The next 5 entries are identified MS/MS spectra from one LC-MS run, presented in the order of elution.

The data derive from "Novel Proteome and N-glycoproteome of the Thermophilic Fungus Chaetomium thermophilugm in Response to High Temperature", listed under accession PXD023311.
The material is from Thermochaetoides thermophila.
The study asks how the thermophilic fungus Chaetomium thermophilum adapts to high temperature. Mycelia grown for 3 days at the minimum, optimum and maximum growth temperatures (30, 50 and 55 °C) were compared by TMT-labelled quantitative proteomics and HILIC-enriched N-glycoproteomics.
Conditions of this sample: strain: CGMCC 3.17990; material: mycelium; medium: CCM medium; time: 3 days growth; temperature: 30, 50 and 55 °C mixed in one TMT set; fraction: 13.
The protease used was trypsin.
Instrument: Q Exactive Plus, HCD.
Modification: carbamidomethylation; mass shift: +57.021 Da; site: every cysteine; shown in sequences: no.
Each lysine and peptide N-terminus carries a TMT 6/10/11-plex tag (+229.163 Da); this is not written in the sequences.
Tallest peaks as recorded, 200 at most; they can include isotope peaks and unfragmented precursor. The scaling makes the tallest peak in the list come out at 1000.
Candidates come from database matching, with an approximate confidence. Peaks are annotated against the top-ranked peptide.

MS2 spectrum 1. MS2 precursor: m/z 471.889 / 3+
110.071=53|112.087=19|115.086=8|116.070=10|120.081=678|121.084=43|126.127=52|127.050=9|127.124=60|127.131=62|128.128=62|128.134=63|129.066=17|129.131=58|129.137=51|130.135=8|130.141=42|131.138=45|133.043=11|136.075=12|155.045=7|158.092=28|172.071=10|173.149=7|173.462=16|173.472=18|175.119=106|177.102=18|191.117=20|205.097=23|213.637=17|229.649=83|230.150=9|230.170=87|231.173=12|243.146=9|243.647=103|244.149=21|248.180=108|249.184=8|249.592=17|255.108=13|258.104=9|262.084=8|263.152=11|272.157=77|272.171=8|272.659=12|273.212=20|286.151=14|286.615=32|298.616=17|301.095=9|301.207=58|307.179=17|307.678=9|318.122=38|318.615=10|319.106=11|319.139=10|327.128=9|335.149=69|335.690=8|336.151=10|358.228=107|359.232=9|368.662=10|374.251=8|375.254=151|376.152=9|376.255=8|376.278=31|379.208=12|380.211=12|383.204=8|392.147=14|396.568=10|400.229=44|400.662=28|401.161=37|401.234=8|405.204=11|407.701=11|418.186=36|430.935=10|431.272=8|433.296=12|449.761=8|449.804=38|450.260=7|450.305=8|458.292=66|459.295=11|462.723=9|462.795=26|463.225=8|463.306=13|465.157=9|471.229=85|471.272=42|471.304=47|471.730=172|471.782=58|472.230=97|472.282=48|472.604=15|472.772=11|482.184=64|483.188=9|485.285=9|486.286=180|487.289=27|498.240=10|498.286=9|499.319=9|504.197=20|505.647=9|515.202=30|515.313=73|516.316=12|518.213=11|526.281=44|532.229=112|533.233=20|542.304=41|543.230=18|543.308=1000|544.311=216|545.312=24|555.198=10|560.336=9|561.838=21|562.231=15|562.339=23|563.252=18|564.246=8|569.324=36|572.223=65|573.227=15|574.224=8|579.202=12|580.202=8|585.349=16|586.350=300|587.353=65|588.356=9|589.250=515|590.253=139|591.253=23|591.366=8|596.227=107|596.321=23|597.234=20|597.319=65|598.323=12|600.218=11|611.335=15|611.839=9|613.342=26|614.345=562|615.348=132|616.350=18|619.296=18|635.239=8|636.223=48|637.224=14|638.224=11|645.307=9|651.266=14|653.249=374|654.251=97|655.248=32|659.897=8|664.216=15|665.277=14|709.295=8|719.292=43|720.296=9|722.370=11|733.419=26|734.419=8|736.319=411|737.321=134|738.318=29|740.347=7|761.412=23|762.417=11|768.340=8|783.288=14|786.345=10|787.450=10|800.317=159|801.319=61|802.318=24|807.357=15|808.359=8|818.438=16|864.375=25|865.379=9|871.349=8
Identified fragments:
175.119 y1
335.149 y2
482.184 y3
596.227 y4
298.616 y4(2+)
653.249 y5
327.128 y5(2+)
800.317 y6
400.662 y6(2+)
871.349 y7
301.207 b1
358.228 b2
486.286 b3
543.308 b4
614.345 b5
761.412 b6
818.438 b7
158.092 y1-NH3
318.122 y2-NH3
418.186 y3-CH4SO
465.157 y3-NH3
532.229 y4-CH4SO
579.202 y4-NH3
589.250 y5-CH4SO
636.223 y5-NH3
318.615 y5-NH3(2+)
736.319 y6-CH4SO
783.288 y6-NH3
368.662 y6-CH4SO(2+)
392.147 y6-NH3(2+)
807.357 y7-CH4SO
864.375 y8-CH4SO
526.281 b4-NH3
597.319 b5-NH3
273.212 a1
458.292 a3
515.313 a4
586.350 a5
733.419 a6
129.066 GA internal
172.071 GN internal
177.102 FG-CO internal
205.097 FG internal
262.084 NM(ox) internal
319.106 GNM(ox) internal
319.139 FGN internal
112.087 imm. R-NH3
120.081 imm. F
133.043 imm. C(cam)
230.170 tag ion
126.127 reporter
127.124 reporter
127.131 reporter
128.128 reporter
128.134 reporter
129.131 reporter
129.137 reporter
130.135 reporter
130.141 reporter
131.138 reporter
121.084 imm. F M+1
231.173 tag ion M+1
336.151 y2 M+1
359.232 b2 M+1
459.295 a3 M+1
483.188 y3 M+1
487.289 b3 M+1
516.316 a4 M+1
533.233 y4-CH4SO M+1
544.311 b4 M+1
545.312 b4 M+2
580.202 y4-NH3 M+1
587.353 a5 M+1
588.356 a5 M+2
590.253 y5-CH4SO M+1
591.253 y5-CH4SO M+2
597.234 y4 M+1
598.323 b5-NH3 M+1
615.348 b5 M+1
616.350 b5 M+2
637.224 y5-NH3 M+1
638.224 y5-NH3 M+2
654.251 y5 M+1
734.419 a6 M+1
737.321 y6-CH4SO M+1
738.318 y6-CH4SO M+2
762.417 b6 M+1
801.319 y6 M+1
802.318 y6 M+2
808.359 y7-CH4SO M+1
865.379 y8-CH4SO M+1
Sequence: AGQGAFGNM(ox)CR
Reliability: high
Formula: C54[13C]4H93N18[15N]O18S2 | Protein's organism: Chaetomium thermophilum | Measured neutral mass: 1412.645 Da

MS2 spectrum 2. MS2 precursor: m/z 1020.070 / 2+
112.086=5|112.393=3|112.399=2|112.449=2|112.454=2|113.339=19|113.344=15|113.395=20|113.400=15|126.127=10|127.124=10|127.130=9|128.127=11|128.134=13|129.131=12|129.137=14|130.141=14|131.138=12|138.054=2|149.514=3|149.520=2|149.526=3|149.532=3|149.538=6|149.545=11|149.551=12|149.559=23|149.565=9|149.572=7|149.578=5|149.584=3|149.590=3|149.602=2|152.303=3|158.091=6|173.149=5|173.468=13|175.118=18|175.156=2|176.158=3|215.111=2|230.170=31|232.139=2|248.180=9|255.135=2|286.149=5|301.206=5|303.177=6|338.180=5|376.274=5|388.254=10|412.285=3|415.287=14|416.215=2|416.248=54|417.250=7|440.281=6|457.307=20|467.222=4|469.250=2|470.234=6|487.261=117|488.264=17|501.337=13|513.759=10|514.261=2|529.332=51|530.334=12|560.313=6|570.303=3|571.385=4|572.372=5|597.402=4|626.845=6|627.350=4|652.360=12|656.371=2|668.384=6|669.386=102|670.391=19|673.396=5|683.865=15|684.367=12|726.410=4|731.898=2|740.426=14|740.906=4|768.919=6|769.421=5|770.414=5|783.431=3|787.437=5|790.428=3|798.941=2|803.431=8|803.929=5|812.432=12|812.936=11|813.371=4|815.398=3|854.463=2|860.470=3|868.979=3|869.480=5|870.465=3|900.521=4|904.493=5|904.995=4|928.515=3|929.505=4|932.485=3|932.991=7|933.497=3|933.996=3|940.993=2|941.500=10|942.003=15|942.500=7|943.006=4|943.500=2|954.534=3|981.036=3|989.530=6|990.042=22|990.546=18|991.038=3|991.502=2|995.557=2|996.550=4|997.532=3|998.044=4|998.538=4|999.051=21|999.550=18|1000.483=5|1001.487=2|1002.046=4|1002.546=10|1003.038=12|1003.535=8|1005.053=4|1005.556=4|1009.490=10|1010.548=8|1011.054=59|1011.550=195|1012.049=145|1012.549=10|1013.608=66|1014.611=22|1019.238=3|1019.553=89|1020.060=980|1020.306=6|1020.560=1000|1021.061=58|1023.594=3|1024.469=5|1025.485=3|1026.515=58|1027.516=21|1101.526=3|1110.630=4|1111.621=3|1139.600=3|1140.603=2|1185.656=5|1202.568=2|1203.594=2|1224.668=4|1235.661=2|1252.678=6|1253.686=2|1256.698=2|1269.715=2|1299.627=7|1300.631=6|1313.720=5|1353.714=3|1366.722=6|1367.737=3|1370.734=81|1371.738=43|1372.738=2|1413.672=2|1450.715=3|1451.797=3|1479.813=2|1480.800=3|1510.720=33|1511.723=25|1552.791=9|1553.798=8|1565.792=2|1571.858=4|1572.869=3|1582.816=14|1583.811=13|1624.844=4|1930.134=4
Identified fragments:
175.118 y1
232.139 y2
303.177 y3
560.313 y6
673.396 y7
787.437 y8
900.521 y9
1013.608 y10
1185.656 y12
1256.698 y13
1313.720 y14
1370.734 y15
1582.816 y17
301.206 b1
457.307 b2
669.386 b4
726.410 b5
783.431 b6
854.463 b7
1026.515 b9
513.759 b9(2+)
1139.600 b10
570.303 b10(2+)
1252.678 b11
626.845 b11(2+)
1366.722 b12
683.865 b12(2+)
1479.813 b13
768.919 b14(2+)
812.432 b15(2+)
868.979 b16(2+)
904.493 b17(2+)
158.091 y1-NH3
215.111 y2-NH3
286.149 y3-NH3
656.371 y7-NH3
770.414 y8-NH3
1110.630 y11-H2O
1353.714 y15-NH3
1565.792 y17-NH3
440.281 b2-NH3
652.360 b4-NH3
1009.490 b9-NH3
1235.661 b11-NH3
731.898 b13-NH3(2+)
803.431 b15-H2O(2+)
860.470 b16-NH3(2+)
1011.054 p-H2O(2+)
1011.550 p-NH3(2+)
1020.060 p(2+)
112.086 imm. R-NH3
230.170 tag ion
126.127 reporter
127.124 reporter
127.130 reporter
128.127 reporter
128.134 reporter
129.131 reporter
129.137 reporter
130.141 reporter
131.138 reporter
514.261 b9(2+) M+1
627.350 b11(2+) M+1
670.391 b4 M+1
684.367 b12(2+) M+1
769.421 b14(2+) M+1
803.929 b15-H2O(2+) M+1
812.936 b15(2+) M+1
869.480 b16(2+) M+1
904.995 b17(2+) M+1
1012.049 p-NH3(2+) M+1
1012.549 p-NH3(2+) M+2
1014.611 y10 M+1
1020.560 p(2+) M+1
1021.061 p(2+) M+2
1027.516 b9 M+1
1140.603 b10 M+1
1253.686 b11 M+1
1367.737 b12 M+1
1371.738 y15 M+1
1372.738 y15 M+2
1583.811 y17 M+1
Sequence: ARPDGGAGDIINIGSIAGR
Reliability: fairly high
Formula: C83[13C]4H148N27[15N]O28 | Protein's organism: Chaetomium thermophilum | Measured neutral mass: 2038.125 Da

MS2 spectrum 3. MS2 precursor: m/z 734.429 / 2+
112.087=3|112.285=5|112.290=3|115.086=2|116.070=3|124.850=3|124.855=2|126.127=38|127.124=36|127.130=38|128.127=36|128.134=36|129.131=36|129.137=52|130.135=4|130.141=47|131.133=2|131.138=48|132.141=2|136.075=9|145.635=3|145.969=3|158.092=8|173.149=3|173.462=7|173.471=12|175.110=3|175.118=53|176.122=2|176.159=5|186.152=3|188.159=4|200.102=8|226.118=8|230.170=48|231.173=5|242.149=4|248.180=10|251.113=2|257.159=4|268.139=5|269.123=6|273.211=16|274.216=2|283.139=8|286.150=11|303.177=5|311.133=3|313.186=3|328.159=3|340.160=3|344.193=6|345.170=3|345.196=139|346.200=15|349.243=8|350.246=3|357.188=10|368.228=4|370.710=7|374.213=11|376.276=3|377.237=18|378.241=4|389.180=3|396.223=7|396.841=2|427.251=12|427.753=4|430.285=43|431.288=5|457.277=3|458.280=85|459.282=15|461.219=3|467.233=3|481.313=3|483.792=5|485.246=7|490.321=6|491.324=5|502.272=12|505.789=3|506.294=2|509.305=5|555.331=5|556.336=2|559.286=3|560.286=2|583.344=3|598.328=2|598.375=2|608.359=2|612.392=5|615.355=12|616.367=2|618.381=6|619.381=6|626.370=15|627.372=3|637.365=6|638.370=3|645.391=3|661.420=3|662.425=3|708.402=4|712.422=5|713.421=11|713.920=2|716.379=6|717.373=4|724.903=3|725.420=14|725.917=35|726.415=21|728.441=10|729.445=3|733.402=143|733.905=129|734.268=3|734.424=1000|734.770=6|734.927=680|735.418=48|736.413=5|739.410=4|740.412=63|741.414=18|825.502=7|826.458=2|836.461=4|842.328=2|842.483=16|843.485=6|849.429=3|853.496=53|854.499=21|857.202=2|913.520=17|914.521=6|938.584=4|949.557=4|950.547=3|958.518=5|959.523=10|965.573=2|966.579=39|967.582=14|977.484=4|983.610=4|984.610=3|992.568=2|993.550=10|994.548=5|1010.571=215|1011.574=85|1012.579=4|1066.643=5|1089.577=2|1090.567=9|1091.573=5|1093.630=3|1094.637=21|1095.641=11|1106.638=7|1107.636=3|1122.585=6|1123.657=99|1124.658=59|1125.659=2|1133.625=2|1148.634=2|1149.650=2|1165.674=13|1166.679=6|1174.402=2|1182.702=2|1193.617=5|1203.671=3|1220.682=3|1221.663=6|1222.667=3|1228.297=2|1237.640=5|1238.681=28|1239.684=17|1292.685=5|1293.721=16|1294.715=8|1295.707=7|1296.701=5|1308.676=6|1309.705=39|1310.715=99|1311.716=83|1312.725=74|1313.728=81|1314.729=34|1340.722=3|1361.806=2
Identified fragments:
175.118 y1
303.177 y2
374.213 y3
502.272 y4
615.355 y5
728.441 y6
842.483 y7
913.520 y8
1010.571 y9
505.789 y9(2+)
1123.657 y10
345.196 b1
458.280 b2
555.331 b3
626.370 b4
740.412 b5
853.496 b6
966.579 b7
1094.637 b8
1165.674 b9
1293.721 b10
158.092 y1-NH3
286.150 y2-NH3
357.188 y3-NH3
485.246 y4-NH3
598.328 y5-NH3
993.550 y9-NH3
1106.638 y10-NH3
608.359 b4-H2O
949.557 b7-NH3
430.285 a2
598.375 a4
825.502 a6
938.584 a7
1066.643 a8
725.420 p-H2O(2+)
725.917 p-NH3(2+)
734.424 p(2+)
200.102 QA internal
242.149 LQ internal
283.139 PAN internal
313.186 LQA internal
328.159 QAQ internal
396.223 LPAN internal
509.305 PANLL internal
637.365 PANLLQ internal
112.087 imm. R-NH3
230.170 tag ion
126.127 reporter
127.124 reporter
127.130 reporter
128.127 reporter
128.134 reporter
129.131 reporter
129.137 reporter
130.135 reporter
130.141 reporter
131.133 reporter
131.138 reporter
132.141 reporter M+1
176.122 y1 M+1
231.173 tag ion M+1
346.200 b1 M+1
431.288 a2 M+1
459.282 b2 M+1
506.294 y9(2+) M+1
556.336 b3 M+1
627.372 b4 M+1
638.370 PANLLQ internal M+1
726.415 p-NH3(2+) M+1
729.445 y6 M+1
734.927 p(2+) M+1
741.414 b5 M+1
843.485 y7 M+1
854.499 b6 M+1
914.521 y8 M+1
967.582 b7 M+1
994.548 y9-NH3 M+1
1011.574 y9 M+1
1012.579 y9 M+2
1095.641 b8 M+1
1107.636 y10-NH3 M+1
1124.658 y10 M+1
1125.659 y10 M+2
1166.679 b9 M+1
1294.715 b10 M+1
1295.707 b10 M+2
1296.701 b10 M+3
Sequence: DLPANLLQAQR
Reliability: high
Formula: C61[13C]4H111N18[15N]O19 | Protein's organism: Chaetomium thermophilum | Measured neutral mass: 1466.843 Da

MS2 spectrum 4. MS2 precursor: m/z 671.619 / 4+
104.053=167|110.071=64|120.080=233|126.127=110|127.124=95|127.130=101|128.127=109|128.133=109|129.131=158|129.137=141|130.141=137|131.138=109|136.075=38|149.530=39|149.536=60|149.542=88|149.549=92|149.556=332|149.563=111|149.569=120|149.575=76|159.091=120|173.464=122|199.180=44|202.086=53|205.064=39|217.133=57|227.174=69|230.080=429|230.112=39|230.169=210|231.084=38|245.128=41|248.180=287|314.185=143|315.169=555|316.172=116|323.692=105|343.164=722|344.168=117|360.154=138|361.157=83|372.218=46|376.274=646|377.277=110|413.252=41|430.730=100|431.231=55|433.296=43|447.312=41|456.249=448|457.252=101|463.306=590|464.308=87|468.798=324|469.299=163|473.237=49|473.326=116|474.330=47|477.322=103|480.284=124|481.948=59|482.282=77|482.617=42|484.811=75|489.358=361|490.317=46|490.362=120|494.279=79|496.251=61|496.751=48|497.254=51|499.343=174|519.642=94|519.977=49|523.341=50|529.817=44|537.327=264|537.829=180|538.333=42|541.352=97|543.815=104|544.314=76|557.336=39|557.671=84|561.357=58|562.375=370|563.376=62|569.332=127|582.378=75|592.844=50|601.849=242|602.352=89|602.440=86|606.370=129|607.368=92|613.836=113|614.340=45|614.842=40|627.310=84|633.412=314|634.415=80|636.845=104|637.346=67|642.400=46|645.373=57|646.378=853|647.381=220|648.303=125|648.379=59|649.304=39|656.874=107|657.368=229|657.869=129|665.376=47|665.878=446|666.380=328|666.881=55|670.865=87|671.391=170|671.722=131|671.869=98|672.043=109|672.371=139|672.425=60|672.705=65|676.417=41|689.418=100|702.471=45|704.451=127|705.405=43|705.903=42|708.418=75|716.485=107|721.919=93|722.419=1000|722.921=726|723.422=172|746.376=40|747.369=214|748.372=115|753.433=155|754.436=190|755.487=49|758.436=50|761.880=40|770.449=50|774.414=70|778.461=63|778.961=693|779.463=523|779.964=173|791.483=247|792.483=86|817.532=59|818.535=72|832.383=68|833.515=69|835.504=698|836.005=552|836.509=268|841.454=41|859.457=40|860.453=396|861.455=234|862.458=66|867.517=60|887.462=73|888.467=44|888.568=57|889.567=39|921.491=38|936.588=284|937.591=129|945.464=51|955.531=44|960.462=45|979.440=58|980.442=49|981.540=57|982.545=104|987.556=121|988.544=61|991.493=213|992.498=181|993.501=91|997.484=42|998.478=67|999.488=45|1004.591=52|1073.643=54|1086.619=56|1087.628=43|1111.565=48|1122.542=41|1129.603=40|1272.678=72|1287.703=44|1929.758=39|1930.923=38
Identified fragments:
376.274 y1
463.306 y2
562.375 y3
633.412 y4
704.451 y5
791.483 y6
1004.591 y9
499.343 b3
646.378 b4
987.556 b7
1086.619 b8
1272.678 b10
1087.628 y10-CH4SO
582.378 b4-CH4SO
230.112 SAA internal
627.310 PPFVAD internal
104.053 imm. M
120.080 imm. F
230.169 tag ion
126.127 reporter
127.124 reporter
127.130 reporter
128.127 reporter
128.133 reporter
129.131 reporter
129.137 reporter
130.141 reporter
131.138 reporter
377.277 y1 M+1
464.308 y2 M+1
563.376 y3 M+1
634.415 y4 M+1
647.381 b4 M+1
648.379 b4 M+2
792.483 y6 M+1
Sequence: VLGM(ox)PPFVADFLM(ox)GGVSAAVSK
Reliability: high
Formula: C117[13C]8H201N25[15N]2O33S2 | Protein's organism: Chaetomium thermophilum | Measured neutral mass: 2682.447 Da

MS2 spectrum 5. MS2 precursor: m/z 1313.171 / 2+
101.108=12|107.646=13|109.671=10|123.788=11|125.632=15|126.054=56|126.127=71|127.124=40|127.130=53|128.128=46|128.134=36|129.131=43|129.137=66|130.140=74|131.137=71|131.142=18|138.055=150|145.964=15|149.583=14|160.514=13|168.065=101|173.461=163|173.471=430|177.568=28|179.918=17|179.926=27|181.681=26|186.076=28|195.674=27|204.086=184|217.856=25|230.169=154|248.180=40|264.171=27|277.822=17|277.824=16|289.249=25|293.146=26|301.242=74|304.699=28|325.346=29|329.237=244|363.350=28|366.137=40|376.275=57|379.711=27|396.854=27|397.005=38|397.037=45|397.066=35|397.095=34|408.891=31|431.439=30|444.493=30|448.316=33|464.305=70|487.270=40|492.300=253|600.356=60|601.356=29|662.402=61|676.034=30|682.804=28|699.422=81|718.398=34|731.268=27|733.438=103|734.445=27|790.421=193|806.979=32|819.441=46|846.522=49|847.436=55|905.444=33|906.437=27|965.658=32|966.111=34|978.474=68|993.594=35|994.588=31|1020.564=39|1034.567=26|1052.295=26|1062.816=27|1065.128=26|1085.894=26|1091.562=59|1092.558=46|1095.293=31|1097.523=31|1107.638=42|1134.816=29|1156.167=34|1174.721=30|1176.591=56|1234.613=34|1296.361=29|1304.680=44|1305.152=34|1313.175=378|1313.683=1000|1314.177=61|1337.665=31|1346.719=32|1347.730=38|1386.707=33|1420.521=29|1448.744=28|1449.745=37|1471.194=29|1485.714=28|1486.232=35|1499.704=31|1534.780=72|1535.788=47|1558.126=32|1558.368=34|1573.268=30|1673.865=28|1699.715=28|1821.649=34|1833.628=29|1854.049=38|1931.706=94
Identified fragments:
790.421 y7
905.444 y8
1176.591 y11
1346.719 y13
1534.780 y15
329.237 b1
492.300 b2
718.398 b4
847.436 b5
978.474 b6
1091.562 b7
1449.745 b11
301.242 a1
464.305 a2
819.441 a5
1313.175 p(2+)
230.169 tag ion
126.127 reporter
127.124 reporter
127.130 reporter
128.128 reporter
128.134 reporter
129.131 reporter
129.137 reporter
130.140 reporter
131.137 reporter
131.142 reporter
1092.558 b7 M+1
1313.683 p(2+) M+1
1314.177 p(2+) M+2
1347.730 y13 M+1
1535.788 y15 M+1
Sequence: VYPEEMISTGISAIDVMNSIAR
Reliability: fairly high
Formula: C111[13C]4H190N27[15N]O37S2 | Protein's organism: Chaetomium thermophilum | Measured neutral mass: 2624.327 Da